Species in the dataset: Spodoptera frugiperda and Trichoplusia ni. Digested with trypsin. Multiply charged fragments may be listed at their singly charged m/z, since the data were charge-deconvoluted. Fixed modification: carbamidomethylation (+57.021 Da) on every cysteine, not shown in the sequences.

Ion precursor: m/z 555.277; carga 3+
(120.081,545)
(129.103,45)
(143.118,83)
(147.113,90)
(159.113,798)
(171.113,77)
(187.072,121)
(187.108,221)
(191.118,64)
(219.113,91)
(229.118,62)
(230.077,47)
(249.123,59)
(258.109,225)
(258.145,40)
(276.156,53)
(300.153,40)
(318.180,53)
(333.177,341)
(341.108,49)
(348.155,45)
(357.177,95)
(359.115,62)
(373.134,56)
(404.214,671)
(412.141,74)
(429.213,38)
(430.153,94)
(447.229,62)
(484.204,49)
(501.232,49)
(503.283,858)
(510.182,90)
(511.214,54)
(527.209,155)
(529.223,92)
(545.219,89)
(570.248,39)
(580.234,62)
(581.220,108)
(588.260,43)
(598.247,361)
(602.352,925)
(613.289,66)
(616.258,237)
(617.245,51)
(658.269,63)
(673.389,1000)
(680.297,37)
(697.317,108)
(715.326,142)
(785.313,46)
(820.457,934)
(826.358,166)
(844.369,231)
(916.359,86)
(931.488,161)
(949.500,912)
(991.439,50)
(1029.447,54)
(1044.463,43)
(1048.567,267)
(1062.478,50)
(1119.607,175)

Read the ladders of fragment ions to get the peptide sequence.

The neutral mass is 1662.809 Da for the 3+ precursor at m/z 555.277.

From the C-terminus, the y series, with water plus one proton (19.018) as its origin:
y1 147.113: +128.095 = K
y2 276.156: +129.043 = E
y3 333.177: +57.021 = G
y4 404.214: +71.037 = A
y5 503.283: +99.069 = V
y6 602.352: +99.069 = V
y7 673.389: +71.037 = A
y8 820.457: +147.068 = F
y9 949.500: +129.043 = E
y10 1048.567: +99.067 = V
y11 1119.607: +71.040 = A
What remains between the final y ion and the whole peptide (MH+)? 544.21 = a gap of unknown composition

b ladder, starting at 1.007 for a proton, read from the N-terminus:
b2 187.108: +186.101 = a mass that would fit S + V
b ion 545.219: +358.111 = a gap of unknown composition
b ion 616.258: +71.039 = A
b ion 715.326: +99.068 = V
b ion 844.369: +129.043 = E
b ion 991.439: +147.070 = F
b ion 1062.478: +71.039 = A

These steps get as far as [186.101 Da][358.111 Da]AVEFAVVAGEK, leaving the gaps open.

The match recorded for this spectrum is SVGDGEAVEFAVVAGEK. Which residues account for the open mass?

The gap of 186.101 is SV, calculated 186.100.
The gap of 358.111 is GDGE, calculated 358.112.
The whole peptide comes to 1662.810 Da, against 1662.809 measured.

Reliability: 0.99
Fragment assignments: 120.081 -> imm. F | 129.103 -> y1-H2O | 143.118 -> int(AV-CO) | 147.113 -> y1 | 159.113 -> a2 | 171.113 -> int(AV) | 187.072 -> int(GE) | 187.108 -> b2 | 191.118 -> int(FA-CO) | 219.113 -> int(FA) | 229.118 -> int(VE) | 230.077 -> int(GDG) | 258.109 -> int(GEA) | 258.145 -> y2-H2O | 276.156 -> y2 | 318.180 -> int(FAV) | 333.177 -> y3 | 348.155 -> int(EFA) | 357.177 -> int(GEAV) | 373.134 -> int(DGEA) | 404.214 -> y4 | 503.283 -> y5 | 527.209 -> b6-H2O | 545.219 -> b6 | 588.260 -> a7 | 598.247 -> b7-H2O | 602.352 -> y6 | 616.258 -> b7 | 673.389 -> y7 | 697.317 -> b8-H2O | 715.326 -> b8 | 820.457 -> y8 | 826.358 -> b9-H2O | 844.369 -> b9 | 931.488 -> y9-H2O | 949.500 -> y9 | 991.439 -> b10 | 1044.463 -> b11-H2O | 1048.567 -> y10 | 1062.478 -> b11 | 1119.607 -> y11